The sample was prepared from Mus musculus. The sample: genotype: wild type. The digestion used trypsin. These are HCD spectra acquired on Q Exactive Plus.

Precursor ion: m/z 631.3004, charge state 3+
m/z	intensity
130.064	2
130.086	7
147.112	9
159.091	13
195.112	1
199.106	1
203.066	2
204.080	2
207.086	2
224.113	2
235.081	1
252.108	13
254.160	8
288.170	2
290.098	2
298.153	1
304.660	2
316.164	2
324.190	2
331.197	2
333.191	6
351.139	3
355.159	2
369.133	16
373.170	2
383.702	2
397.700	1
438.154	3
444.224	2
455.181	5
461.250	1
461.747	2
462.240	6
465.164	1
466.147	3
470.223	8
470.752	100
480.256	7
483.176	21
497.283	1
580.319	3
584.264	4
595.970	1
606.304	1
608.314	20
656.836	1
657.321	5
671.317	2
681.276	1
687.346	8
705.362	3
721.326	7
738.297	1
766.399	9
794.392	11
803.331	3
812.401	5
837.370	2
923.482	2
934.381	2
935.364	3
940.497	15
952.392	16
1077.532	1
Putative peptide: C(+57.02)AHNPTGVDPRPEQWK, secure, 99%
Mods: carbamidomethylation on C1
Elemental formula: C81H122N26O25S
Cleavages seen: 11 of 15
Taxon: Mus musculus
Measured neutral mass: 1890.879 Da
Specificity: one end was not made by the enzyme
Stretches of unproven order: C1-H3, P10-R11, P12-E13
Peaks accounted for: 130.086 = y1-NH3 | 147.112 = y1 | 159.091 = imm W | 199.106 = internal-PT | 204.080 = a2 | 224.113 = internal-HN-CO | 252.108 = internal-HN | 254.160 = internal-PR | 316.164 = y2-NH3 | 333.191 = y2 | 355.159 = internal-PEQ | 369.133 = b3 | 373.170 = internal-TGVD | 444.224 = y3-NH3 | 455.181 = a4 | 461.250 = y3 | 461.747 = y7-H2O++ | 462.240 = y7-NH3++ | 465.164 = b4-H2O | 466.147 = b4-NH3 | 470.223 = internal-PTGVD | 470.752 = y7++ | 480.256 = internal-PRPE | 483.176 = b4 | 608.314 = internal-PRPEQ | 656.836 = y11++ | 681.276 = b6 | 687.346 = y5 | 705.362 = y12++ | 738.297 = b7 | 794.392 = internal-PRPEQW | 837.370 = b8 | 934.381 = b9-H2O | 935.364 = b9-NH3 | 940.497 = y7 | 952.392 = b9